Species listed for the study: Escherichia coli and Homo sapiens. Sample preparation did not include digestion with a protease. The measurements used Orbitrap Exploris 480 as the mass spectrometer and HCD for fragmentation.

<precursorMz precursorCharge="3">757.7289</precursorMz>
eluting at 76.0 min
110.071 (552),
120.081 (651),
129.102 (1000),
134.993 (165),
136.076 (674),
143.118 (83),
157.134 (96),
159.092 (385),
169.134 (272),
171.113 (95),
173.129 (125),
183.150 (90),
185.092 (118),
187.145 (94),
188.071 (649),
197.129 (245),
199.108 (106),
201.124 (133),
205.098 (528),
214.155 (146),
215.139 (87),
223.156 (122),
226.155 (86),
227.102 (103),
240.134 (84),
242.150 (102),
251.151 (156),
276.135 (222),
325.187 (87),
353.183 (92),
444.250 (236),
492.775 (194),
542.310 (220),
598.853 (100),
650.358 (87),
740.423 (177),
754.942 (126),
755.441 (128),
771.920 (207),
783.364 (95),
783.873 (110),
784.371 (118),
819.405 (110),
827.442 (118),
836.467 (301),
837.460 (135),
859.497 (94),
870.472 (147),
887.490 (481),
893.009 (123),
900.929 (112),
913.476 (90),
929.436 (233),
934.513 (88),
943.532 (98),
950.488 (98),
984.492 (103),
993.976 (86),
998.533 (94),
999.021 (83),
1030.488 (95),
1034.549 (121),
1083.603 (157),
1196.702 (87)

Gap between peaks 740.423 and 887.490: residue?
The match is phenylalanine (F): gap 147.067, residue mass 147.068.

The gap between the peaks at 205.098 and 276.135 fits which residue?
Taking the difference yields 71.037, in agreement with alanine (A), residue mass 71.037.

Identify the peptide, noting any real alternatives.
HLYRGIFPVLCKDPVQEAW, 0.99

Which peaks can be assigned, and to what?
imm. H (110.071) | imm. F (120.081) | imm. Y (136.076) | internal GI-CO (143.118) | imm. W (159.092) | internal PV-CO (169.134) | internal GI (171.113) | internal PV (197.129) | y1+ (205.098) | a2+ (223.156) | b2+ (251.151) | y2+ (276.135) | internal PVQ (325.187) | b7++ (444.250) | b8++ (492.775) | b9++ (542.310) | b10++ (598.853) | b11++ (650.358) | b6+ (740.423) | b13++ (771.920) | a7+ (859.497) | b7-NH3+ (870.472) | b7+ (887.490) | b17++ (998.533) | b9+ (1083.603) | b10+ (1196.702)